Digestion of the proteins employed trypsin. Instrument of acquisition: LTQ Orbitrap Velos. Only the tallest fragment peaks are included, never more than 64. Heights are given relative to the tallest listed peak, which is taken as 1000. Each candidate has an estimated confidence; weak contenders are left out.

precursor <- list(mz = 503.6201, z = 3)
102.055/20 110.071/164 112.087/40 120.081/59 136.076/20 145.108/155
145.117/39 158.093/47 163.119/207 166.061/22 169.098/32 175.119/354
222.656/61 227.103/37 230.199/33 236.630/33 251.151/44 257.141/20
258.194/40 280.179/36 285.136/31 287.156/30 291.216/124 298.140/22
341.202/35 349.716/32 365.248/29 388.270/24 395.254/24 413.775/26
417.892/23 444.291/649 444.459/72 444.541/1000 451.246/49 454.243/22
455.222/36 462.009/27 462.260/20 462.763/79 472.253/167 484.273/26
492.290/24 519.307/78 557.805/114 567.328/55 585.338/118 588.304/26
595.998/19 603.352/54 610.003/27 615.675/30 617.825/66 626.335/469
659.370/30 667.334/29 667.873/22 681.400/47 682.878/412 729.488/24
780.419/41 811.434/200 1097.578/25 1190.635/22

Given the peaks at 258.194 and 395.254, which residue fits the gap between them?
The distance between the peaks is 137.060, which fits the residue mass of histidine (H), 137.059.

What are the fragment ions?
626.335 is y(10)²⁺; 175.119 is y(1); 811.434 is y(7); 472.253 is y(4); 110.071 is immonium H; 145.108 is cleaved tag; 585.338 is y(5); 557.805 is y(9)²⁺; 462.763 is b(6)²⁺; 519.307 is b(7)²⁺; 617.825 is y(10)-NH3²⁺; 120.081 is immonium F; 567.328 is y(5)-H2O; 603.352 is b(9)²⁺; 158.093 is y(1)-NH3; 681.400 is b(4)-NH3; 258.194 is b(1); 112.087 is immonium R-NH3; 227.103 is PE internal; 455.222 is y(4)-NH3; 341.202 is b(4)-NH3²⁺; 236.630 is y(4)²⁺; 230.199 is a(1); 349.716 is b(4)²⁺; 169.098 is PA internal; 285.136 is HF internal; 484.273 is y(8)²⁺; 1097.578 is y(9)-NH3; 395.254 is b(2); 417.892 is y(10)³⁺; 298.140 is PAE internal; 454.243 is y(4)-H2O; 667.873 is b(10)²⁺; 257.141 is HF-CO internal; 102.055 is immonium E

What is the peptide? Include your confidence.
[iTRAQ4plex]-IHFRPELPAER (0.99)